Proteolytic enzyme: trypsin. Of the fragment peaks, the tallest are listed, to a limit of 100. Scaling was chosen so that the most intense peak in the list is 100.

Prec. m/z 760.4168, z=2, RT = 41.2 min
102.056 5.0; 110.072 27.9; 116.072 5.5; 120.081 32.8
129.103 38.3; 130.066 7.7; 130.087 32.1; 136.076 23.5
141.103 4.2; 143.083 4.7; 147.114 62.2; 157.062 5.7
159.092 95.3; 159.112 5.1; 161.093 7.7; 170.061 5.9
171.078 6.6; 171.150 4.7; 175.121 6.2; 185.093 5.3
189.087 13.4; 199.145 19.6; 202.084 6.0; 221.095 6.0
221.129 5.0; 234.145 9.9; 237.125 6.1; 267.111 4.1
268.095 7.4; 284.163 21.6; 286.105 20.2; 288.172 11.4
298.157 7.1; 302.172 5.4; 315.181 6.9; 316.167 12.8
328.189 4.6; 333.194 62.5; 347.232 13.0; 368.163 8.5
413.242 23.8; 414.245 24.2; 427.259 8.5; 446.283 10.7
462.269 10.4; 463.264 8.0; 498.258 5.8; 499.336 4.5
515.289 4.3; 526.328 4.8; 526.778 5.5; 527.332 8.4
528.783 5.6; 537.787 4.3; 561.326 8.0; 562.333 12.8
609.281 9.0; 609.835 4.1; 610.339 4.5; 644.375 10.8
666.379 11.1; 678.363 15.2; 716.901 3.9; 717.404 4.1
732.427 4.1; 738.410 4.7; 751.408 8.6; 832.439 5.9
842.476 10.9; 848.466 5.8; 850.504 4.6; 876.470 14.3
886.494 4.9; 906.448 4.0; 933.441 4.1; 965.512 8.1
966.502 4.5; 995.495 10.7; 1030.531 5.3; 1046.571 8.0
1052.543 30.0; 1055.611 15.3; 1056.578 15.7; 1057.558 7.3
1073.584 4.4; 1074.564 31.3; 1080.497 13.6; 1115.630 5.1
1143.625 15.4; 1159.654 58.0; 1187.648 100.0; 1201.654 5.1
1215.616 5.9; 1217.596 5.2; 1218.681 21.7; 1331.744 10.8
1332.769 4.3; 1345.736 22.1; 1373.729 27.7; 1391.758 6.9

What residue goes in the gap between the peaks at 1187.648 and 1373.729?
They sit 186.081 apart, and that matches tryptophan (W) (residue mass 186.079).

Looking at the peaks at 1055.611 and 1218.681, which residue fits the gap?
Gap of 163.070 observed, consistent with residue mass 163.063 for tyrosine (Y).

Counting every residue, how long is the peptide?
13 amino acid residues.

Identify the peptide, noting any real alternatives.
STLYGRPTPTLWK
Confidence: 0.99

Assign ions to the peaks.
129.10 (y1-H2O), 130.09 (y1-NH3), 136.08 (Y immonium), 147.11 (y1), 159.09 (W immonium), 161.09 (a2), 171.08 (b2-H2O), 189.09 (b2), 221.10 (internal-YG), 284.16 (b3-H2O), 302.17 (b3), 315.18 (y2-H2O), 316.17 (y2-NH3), 333.19 (y2), 413.24 (internal-TPTL), 446.28 (y3), 528.78 (b10-H2O 2+), 537.79 (b10 2+), 609.84 (y10 2+), 610.34 (y10 2+ iso1), 644.38 (y5), 666.38 (y11 2+), 678.36 (b6), 716.90 (y12 2+), 717.40 (y12 2+ iso1), 751.41 (p-H2O 2+), 842.48 (y7), 848.47 (a8), 876.47 (b8), 1046.57 (a10), 1055.61 (y9), 1074.56 (b10), 1159.65 (a11), 1187.65 (b11), 1201.65 (y10-NH3), 1218.68 (y10), 1331.74 (y11), 1345.74 (a12), 1373.73 (b12)

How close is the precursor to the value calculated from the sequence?
With a calculated m/z of 760.4170, the error comes to -0.3 ppm.

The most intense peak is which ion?
m/z 1187.648 corresponds to b11, i.e. the first 11 residues (STLYGRPTPTL), charge 1+.

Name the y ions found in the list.
y1, y2, y3, y5, y7, y9, y10, y11 and y12.